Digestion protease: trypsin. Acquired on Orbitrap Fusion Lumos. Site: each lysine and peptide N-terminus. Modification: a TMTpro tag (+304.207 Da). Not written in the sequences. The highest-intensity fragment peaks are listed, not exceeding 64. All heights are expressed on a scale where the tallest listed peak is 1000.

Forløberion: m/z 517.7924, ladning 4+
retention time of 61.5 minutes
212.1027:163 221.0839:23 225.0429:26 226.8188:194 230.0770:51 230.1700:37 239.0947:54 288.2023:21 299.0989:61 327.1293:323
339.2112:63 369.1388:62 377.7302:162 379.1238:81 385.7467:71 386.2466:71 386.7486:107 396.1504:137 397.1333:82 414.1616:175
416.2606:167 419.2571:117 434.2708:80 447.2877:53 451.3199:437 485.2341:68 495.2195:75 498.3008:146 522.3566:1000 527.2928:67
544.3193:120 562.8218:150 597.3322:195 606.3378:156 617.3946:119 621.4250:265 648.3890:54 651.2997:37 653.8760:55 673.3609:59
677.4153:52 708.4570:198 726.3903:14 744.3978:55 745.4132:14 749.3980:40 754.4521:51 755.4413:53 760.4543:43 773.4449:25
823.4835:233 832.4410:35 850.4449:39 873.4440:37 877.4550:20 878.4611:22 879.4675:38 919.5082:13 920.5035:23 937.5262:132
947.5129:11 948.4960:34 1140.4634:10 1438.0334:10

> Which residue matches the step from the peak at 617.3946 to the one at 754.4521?
The gap comes to 137.0575. The residue that fits is histidine (H), residue mass 137.0589.

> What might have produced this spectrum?
AAGLHLQESIAEQGALR
How sure: 0.99

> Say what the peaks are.
597.3322 (b9-H2O 2+) | 416.2606 (y4) | 377.7302 (b5 2+) | 606.3378 (b9 2+) | 562.8218 (b8 2+) | 498.3008 (b7 2+) | 544.3193 (y5) | 617.3946 (b4) | 434.2708 (b6 2+) | 527.2928 (y5-NH3) | 673.3609 (y6) | 653.8760 (b10-H2O 2+) | 744.3978 (y7) | 447.2877 (b2) | 754.4521 (b5) | 288.2023 (y2) | 947.5129 (b16 2+)

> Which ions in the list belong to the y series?
y2, y4, y5, y6 and y7.

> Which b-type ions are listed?
b2, b4, b5, b6, b7, b8, b9 and b16.

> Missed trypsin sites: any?
No, none.